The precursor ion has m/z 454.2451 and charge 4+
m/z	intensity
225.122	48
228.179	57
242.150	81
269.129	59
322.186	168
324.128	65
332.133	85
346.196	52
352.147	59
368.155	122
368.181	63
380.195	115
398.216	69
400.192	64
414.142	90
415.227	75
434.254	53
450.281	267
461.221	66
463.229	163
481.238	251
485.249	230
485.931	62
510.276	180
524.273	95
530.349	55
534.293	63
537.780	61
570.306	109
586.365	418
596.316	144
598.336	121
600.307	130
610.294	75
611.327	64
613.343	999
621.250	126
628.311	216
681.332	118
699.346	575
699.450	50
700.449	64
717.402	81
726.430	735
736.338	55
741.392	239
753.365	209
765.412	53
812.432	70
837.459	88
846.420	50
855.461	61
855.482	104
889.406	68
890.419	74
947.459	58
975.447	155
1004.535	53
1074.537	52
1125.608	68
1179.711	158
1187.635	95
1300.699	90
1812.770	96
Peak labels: b2-H2O+ at 225.122, internal ETH at 368.155, internal HLF at 398.216, y3+ at 450.281, b4-H2O+ at 463.229, b4+ at 481.238, y4-NH3+ at 596.316, y4+ at 613.343, y5+ at 726.430, b6+ at 741.392, b7+ at 812.432, y6-H2O+ at 837.459, y6+ at 855.482
Best match: IETHLFAFEIYFRK
Match confidence: near certain, 98%
Elemental formula: C89H128N20O21 | Calculated monoisotopic mass: 1812.9563 Da | Intensity explained: 38% | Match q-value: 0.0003 | Source protein: N-alpha-acetyltransferase 15, NatA auxiliary subunit (Naa15, Q80UM3) | Species: Mus musculus

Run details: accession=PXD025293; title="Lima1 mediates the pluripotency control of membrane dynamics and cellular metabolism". The sample was taken from Mus musculus. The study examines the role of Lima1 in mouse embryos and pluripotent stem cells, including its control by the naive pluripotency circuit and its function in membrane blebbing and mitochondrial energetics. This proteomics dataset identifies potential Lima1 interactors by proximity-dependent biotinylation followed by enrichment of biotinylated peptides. Recorded for this sample: treatment: proximity-dependent biotinylation of Lima1 interactors; extract: anti-biotin antibody enrichment of biotinylated peptides. Protease used: trypsin. The experiment used timsTOF Pro as its mass spectrometer. Peaks come from MaxQuant's processed lists, in which most multiply charged fragments are given as 1+.